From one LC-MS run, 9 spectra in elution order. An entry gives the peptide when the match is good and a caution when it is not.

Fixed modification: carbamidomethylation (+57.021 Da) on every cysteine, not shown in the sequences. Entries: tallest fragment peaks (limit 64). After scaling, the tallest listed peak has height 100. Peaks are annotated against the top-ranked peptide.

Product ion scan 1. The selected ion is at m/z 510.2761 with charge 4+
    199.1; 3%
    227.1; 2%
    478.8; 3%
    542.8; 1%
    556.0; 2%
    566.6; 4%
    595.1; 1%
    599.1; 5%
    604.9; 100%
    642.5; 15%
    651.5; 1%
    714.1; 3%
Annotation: 566.6 -> y16^3, 227.1 -> b2, 199.1 -> a2, 642.5 -> y11^2 or y18^3
Peptide: IINAAKGSSN(deam)SYAIKKKDE
Chance of being right: 50%
Could also be: IIN(deam)AAKGSSNSYAIKKKDE (15%)

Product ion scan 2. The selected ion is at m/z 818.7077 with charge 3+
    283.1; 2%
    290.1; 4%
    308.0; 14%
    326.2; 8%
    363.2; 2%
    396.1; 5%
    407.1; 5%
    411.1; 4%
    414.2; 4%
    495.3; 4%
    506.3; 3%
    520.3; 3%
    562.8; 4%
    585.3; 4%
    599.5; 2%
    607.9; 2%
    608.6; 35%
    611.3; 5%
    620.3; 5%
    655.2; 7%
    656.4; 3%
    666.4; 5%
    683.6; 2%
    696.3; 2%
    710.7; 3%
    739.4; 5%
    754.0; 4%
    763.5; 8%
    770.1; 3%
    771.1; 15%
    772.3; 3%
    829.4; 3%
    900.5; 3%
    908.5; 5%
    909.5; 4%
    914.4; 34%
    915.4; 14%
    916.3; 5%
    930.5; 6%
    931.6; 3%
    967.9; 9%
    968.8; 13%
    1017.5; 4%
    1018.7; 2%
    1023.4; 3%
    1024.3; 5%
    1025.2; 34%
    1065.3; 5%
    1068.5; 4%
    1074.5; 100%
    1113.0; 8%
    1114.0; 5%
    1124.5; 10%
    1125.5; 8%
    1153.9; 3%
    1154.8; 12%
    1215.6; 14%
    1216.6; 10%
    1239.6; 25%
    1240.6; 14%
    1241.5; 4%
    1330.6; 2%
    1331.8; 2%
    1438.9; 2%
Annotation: 308.0 -> y2, 407.1 -> y3, 520.3 -> y4, 930.5 -> y8, 1017.5 -> y9, 1215.6 -> y11, 608.6 -> y11^2, 1330.6 -> y12, 771.1 -> y14^2, 900.5 -> y17^2, 411.1 -> b3, 655.2 -> b5, 914.4 -> b8, 506.3 -> b9^2, 1124.5 -> b10, 562.8 -> b10^2, 1239.6 -> b11, 620.3 -> b11^2, 967.9 -> b18^2, 1074.5 -> b20^2, 290.1 -> y2-H2O, 611.3 -> b11-H2O^2, 656.4 -> b5 M+1, 915.4 -> b8 M+1, 931.6 -> y8 M+1, 1125.5 -> b10 M+1, 1216.6 -> y11 M+1, 1240.6 -> b11 M+1
Peptide: HWSPM(ox)SGDPLDPTSKPGQIVCE
Chance of being right: 95%
Chemical formula: C105H160N28O36S2; Monoisotopic mass: 2453.0991 Da; Species: Schizosaccharomyces pombe; Termini: one end was not made by the enzyme

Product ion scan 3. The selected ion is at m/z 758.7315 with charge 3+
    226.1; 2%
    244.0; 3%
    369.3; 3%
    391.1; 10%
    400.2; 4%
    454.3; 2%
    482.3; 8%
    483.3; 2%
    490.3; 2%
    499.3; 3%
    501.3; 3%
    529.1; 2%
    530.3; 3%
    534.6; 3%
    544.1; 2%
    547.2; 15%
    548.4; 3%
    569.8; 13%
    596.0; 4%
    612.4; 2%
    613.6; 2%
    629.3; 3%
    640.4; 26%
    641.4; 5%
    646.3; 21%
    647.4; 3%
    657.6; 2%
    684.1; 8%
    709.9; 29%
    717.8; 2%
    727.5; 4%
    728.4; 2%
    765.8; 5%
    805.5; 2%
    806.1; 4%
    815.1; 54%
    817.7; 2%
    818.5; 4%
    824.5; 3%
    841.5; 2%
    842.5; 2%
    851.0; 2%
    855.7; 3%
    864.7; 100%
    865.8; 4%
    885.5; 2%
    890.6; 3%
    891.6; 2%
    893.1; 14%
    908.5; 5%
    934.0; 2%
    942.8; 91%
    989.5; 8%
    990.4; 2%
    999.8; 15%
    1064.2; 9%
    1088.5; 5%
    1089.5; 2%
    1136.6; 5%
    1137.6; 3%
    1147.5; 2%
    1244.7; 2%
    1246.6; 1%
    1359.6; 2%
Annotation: 391.1 -> y3, 547.2 -> y5, 646.3 -> y6, 908.5 -> y8, 1136.6 -> y10, 369.3 -> b3, 482.3 -> b4, 640.4 -> b6, 824.5 -> b8, 534.6 -> b10^2, 569.8 -> b11^2, 684.1 -> b13^2, 815.1 -> b15^2, 864.7 -> b16^2, 893.1 -> b17^2, 942.8 -> b18^2, 999.8 -> b19^2, 1064.2 -> b20^2, 709.9 -> b20^3, 529.1 -> y5-H2O, 530.3 -> y5-NH3, 483.3 -> b4 M+1, 548.4 -> y5 M+1, 641.4 -> b6 M+1, 647.4 -> y6 M+1, 1137.6 -> y10 M+1
Peptide: RVIISAPSKDAPMYVVGVNEE
Chance of being right: 99%
Chemical formula: C100H164N26O32S; Monoisotopic mass: 2273.1726 Da; Species: Schizosaccharomyces pombe; Termini: one end was not made by the enzyme

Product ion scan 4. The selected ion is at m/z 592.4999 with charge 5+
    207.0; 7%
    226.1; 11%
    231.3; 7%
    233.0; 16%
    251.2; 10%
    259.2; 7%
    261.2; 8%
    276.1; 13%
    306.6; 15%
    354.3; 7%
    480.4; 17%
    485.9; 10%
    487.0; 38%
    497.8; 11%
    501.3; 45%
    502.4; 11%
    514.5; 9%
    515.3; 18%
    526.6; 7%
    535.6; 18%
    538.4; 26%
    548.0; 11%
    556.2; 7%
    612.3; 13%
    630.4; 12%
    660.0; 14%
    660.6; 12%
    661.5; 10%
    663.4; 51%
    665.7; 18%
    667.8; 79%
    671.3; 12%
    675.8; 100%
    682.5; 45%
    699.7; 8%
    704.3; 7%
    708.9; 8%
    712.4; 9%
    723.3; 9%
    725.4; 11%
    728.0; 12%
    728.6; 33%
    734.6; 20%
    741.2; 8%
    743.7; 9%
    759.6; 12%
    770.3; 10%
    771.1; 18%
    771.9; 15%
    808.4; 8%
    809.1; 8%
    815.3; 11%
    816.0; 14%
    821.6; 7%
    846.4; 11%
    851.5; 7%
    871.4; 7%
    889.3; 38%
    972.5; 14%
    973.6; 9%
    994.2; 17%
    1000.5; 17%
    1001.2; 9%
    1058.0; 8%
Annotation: 276.1 -> y2, 501.3 -> y4, 251.2 -> y4^2, 630.4 -> y5, 759.6 -> y6, 846.4 -> y7, 660.0 -> y11^2, 728.6 -> y12^2, 889.3 -> y15^2, 994.2 -> y17^2, 663.4 -> y17^3, 725.4 -> y19^3, 261.2 -> b2, 972.5 -> b8, 487.0 -> b8^2, 535.6 -> b9^2, 665.7 -> b11^2, 708.9 -> b12^2, 1000.5 -> b17^2, 667.8 -> b17^3, 259.2 -> y2-NH3, 612.3 -> y5-H2O, 502.4 -> y4 M+1, 973.6 -> b8 M+1
Peptide: (+26)-AYFKIHGEPLFSSHMLDLSEEPKKE
Chance of being right: 70%

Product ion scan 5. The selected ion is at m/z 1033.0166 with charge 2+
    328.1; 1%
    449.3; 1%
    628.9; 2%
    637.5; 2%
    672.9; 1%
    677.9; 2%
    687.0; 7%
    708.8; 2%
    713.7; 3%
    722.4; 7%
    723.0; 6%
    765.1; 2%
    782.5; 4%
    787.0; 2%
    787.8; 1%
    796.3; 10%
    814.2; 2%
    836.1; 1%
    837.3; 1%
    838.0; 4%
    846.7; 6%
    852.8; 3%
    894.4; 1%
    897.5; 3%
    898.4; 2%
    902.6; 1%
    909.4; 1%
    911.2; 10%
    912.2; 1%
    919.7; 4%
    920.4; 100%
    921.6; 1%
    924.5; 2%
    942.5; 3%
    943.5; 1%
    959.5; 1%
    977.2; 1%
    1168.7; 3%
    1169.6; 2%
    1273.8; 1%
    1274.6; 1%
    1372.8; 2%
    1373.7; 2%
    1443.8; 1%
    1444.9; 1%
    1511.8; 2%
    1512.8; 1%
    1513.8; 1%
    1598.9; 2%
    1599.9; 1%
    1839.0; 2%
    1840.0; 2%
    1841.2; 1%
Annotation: 897.5 -> y8, 1511.8 -> y14, 920.4 -> y17^2, 1168.7 -> b11, 1598.9 -> b15, 911.2 -> y17-H2O^2, 722.4 -> b7-NH3, 898.4 -> y8 M+1, 1169.6 -> b11 M+1, 1512.8 -> y14 M+1, 1599.9 -> b15 M+1
Peptide: IIPN(deam)DQGARTTPSFVAFTE
Chance of being right: 55%
Could also be: IIPNDQ(deam)GARTTPSFVAFTE (25%)

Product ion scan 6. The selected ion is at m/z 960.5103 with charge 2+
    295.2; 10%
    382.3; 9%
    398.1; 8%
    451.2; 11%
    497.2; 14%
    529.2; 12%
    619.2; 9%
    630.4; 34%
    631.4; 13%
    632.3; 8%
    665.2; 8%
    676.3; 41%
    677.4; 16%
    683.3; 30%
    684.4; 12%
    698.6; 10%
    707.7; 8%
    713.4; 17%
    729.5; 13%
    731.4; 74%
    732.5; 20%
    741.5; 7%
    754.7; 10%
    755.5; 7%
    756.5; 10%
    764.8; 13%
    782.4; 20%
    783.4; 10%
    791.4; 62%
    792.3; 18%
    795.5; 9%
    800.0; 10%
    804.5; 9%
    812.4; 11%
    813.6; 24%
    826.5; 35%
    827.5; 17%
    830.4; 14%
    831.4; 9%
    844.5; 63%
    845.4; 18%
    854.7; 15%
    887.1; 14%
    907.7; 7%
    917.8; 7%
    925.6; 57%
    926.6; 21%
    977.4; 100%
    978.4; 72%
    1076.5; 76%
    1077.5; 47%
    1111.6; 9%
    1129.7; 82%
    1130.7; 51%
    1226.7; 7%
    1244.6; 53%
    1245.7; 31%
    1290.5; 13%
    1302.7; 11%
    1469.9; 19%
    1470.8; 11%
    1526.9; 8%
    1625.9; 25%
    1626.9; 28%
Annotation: 295.2 -> y2, 451.2 -> y4, 619.2 -> y6, 676.3 -> y7, 791.4 -> y8, 977.4 -> y9, 1076.5 -> y10, 1290.5 -> y12, 854.7 -> y16^2, 630.4 -> b6, 731.4 -> b7, 844.5 -> b8, 1129.7 -> b10, 1244.6 -> b11, 1469.9 -> b14, 1526.9 -> b15, 1625.9 -> b16, 813.6 -> b16^2, 887.1 -> b17^2, 713.4 -> b7-H2O, 826.5 -> b8-H2O, 925.6 -> b9-H2O, 1111.6 -> b10-H2O, 1226.7 -> b11-H2O, 631.4 -> b6 M+1, 677.4 -> y7 M+1, 732.5 -> b7 M+1, 792.3 -> y8 M+1, 845.4 -> b8 M+1, 978.4 -> y9 M+1, 1077.5 -> y10 M+1, 1130.7 -> b10 M+1, 1245.7 -> b11 M+1, 1470.8 -> b14 M+1, 1626.9 -> b16 M+1
Peptide: VITTSKTIVWN(deam)GPAGVFE
Chance of being right: 99%
Chemical formula: C89H138N20O27; Monoisotopic mass: 1919.0040 Da; Species: Schizosaccharomyces pombe

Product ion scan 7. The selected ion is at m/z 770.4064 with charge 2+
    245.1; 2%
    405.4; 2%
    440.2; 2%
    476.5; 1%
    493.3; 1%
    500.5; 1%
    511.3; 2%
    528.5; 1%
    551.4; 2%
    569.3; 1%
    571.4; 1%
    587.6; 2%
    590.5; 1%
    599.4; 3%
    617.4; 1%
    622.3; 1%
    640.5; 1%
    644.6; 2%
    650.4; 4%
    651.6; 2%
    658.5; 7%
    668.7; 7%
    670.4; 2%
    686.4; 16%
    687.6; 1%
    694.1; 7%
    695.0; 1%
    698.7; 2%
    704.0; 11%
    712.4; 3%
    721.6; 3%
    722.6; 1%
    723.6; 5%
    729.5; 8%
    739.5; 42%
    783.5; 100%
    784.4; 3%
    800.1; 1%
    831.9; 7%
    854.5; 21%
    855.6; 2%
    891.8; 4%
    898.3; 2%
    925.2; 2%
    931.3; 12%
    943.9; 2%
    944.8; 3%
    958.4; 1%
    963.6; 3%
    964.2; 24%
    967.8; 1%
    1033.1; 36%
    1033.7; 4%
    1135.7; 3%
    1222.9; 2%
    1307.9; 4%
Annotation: 783.5 -> y7, 1135.7 -> y11, 405.4 -> b4, 1307.9 -> b13, 739.5 -> b8-H2O, 658.5 -> a7, 729.5 -> a8, 686.4 -> y6 or b7, 854.5 -> y8 or b9, 784.4 -> y7 M+1
Peptide: FVASPALAPPEVQVD
Chance of being right: 99%
Chemical formula: C71H110N16O22; Monoisotopic mass: 1538.7981 Da; Species: Schizosaccharomyces pombe; Termini: one end was not made by the enzyme

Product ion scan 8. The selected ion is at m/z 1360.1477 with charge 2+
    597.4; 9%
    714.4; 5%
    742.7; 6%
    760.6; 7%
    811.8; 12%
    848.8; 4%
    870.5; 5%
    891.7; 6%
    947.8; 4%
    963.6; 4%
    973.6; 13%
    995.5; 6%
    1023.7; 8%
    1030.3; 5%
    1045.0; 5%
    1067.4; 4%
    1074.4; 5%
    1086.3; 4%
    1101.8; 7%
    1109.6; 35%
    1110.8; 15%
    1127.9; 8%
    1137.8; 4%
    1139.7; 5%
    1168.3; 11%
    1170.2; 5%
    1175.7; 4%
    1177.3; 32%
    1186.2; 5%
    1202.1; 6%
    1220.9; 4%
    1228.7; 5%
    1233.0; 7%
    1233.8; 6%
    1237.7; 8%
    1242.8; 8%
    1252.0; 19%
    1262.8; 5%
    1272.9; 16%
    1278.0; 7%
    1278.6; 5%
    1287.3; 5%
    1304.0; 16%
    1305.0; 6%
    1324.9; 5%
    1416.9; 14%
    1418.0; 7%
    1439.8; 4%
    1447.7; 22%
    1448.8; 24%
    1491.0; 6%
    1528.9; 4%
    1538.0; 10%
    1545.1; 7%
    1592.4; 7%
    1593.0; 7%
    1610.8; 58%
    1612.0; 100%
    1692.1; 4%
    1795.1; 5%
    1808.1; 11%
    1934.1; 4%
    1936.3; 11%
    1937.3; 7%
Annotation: 1109.6 -> y10, 1272.9 -> y11, 1416.9 -> y13, 1545.1 -> y14, 1067.4 -> y20^2, 973.6 -> b10, 1175.7 -> b12, 1304.0 -> b13, 1447.7 -> b15, 1610.8 -> b16, 1936.3 -> b19, 597.4 -> y5-NH3, 1593.0 -> b16-H2O, 1110.8 -> y10 M+1, 1305.0 -> b13 M+1, 1418.0 -> y13 M+1, 1448.8 -> b15 M+1, 1937.3 -> b19 M+1
Peptide: GADLVMLSGETTKGSYPVEAVTYMAE
Chance of being right: 90%
Chemical formula: C118H187N27O42S2; Monoisotopic mass: 2718.2768 Da; Species: Schizosaccharomyces pombe; Termini: one end was not made by the enzyme

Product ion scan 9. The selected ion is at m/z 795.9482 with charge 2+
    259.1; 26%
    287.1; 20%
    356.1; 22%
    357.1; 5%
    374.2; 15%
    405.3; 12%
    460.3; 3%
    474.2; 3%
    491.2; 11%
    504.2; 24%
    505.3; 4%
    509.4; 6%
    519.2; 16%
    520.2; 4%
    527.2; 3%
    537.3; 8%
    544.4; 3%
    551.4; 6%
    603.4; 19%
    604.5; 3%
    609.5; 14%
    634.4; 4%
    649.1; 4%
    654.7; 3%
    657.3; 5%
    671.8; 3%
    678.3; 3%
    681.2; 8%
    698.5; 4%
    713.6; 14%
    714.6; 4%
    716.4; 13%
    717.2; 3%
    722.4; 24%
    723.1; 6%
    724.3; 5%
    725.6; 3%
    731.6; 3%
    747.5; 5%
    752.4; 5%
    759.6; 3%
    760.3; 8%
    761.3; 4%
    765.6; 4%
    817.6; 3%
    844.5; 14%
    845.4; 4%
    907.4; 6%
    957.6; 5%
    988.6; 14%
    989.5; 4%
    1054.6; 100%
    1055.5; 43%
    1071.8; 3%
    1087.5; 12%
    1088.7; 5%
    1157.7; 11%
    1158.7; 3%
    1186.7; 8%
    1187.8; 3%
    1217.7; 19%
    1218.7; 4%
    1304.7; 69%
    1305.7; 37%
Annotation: 405.3 -> y3, 504.2 -> y4, 603.4 -> y5, 716.4 -> y6, 844.5 -> y7, 957.6 -> y8, 1054.6 -> y9, 1217.7 -> y10, 609.5 -> y10^2, 1304.7 -> y11, 374.2 -> b3, 537.3 -> b4, 634.4 -> b5, 747.5 -> b6, 988.6 -> b8, 1087.5 -> b9, 1186.7 -> b10, 722.4 -> b12^2, 356.1 -> b3-H2O, 519.2 -> b4-H2O, 713.6 -> b12-H2O^2, 259.1 -> a2, 509.4 -> a4, 287.1 -> b2 or y2-NH3, 357.1 -> b3-H2O M+1, 505.3 -> y4 M+1, 604.5 -> y5 M+1, 717.2 -> y6 M+1, 845.4 -> y7 M+1, 989.5 -> b8 M+1, 1055.5 -> y9 M+1, 1187.8 -> b10 M+1, 1218.7 -> y10 M+1, 1305.7 -> y11 M+1
Peptide: (+26)-FISYPIQLVVTRE
Chance of being right: 85%
Monoisotopic mass: 1589.8817 Da; Species: Schizosaccharomyces pombe

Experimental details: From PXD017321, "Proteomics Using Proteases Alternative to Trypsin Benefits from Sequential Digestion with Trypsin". The biological material was derived from Schizosaccharomyces pombe OY26. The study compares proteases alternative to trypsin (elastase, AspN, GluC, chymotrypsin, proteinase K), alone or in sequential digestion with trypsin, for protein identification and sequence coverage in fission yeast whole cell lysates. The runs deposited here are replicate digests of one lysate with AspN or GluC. Cells lysed in RIPA with protease inhibitors, short in-gel run on 4-12% Bis-Tris gel, reduction/alkylation, in-gel digestion (AspN or GluC, 16 h), C18 StageTip desalting; nanoLC C18 110 min gradient, Orbitrap Elite, top-20 CID in ion trap. Experimental condition: strain: oy26; material: whole cell lysate; extract: in-gel digest with GluC. The enzyme used for digestion was Glu-C. Spectra from LTQ Orbitrap Elite, fragmentation method CID. Fragment tolerance: 0.5 m/z.